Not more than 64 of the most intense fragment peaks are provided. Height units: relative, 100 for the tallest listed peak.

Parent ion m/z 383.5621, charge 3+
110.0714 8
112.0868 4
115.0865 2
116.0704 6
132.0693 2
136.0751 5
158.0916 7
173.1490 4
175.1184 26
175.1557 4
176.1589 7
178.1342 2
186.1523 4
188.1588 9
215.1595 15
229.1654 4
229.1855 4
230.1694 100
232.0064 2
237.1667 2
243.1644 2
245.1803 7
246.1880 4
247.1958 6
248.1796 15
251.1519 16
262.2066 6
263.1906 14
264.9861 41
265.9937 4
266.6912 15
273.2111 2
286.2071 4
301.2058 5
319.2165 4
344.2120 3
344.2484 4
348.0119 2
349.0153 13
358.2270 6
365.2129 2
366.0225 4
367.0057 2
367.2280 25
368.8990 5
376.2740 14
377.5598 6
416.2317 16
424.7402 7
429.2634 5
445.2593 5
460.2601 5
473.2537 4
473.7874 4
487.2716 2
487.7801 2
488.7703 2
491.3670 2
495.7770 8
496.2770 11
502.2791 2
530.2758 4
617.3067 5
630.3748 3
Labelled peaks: {"imm(R-NH3)": 112.09, "y1-NH3": 158.09, "y1": 175.12, "tag ion": 230.17, "y2++": 266.69, "a1": 273.21, "b1": 301.21, "y5-H2O++": 358.23, "y5++": 367.23, "prec-H2O+++": 377.56, "b2": 416.23, "y6++": 424.74, "a3": 445.26, "b3": 473.25, "b6++": 487.78, "a4": 502.28, "b4": 530.28, "b5": 617.31}
ID: [TMT6plex]-AN[Deamidated]GGSK[TMT6plex]R
Confidence in the match: 0.99
Next best: none found
Theoretical neutral mass: 1147.6715 Da
Backbone bonds with an ion: 6 of 6
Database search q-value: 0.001
From protein: Biorientation of chromosomes in cell division protein 1-like 1 (Bod1l, E9Q6J5)
Residues: 1355-1361
Taxon: Mus musculus
Precursor neutral mass: 1147.664 Da
Stretches of unproven order: none

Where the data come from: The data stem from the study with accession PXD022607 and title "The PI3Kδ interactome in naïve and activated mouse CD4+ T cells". Sample from Mus musculus. Affinity purification of biotin-tagged PI3K p110δ from primary mouse CD4+ T cells, compared with control purifications from BirA-only mice, identifies the p110δ interactome. Purifications from unstimulated and TCR-stimulated cells were compared, and the interactome of naïve CD4+ T cells was compared with that of IL-2-expanded T cell blasts. Three independent experiments were TMT10plex-labelled and pooled. Conditions of this sample: material: CD4+ T cell blasts; extract: streptavidin affinity purification; mixed: p110δ-AviTag vs control pull-down, unstimulated vs TCR-stimulated. Proteins were subjected to digestion with trypsin. Mass spectrometer: Q Exactive Plus. Fragmentation method: HCD.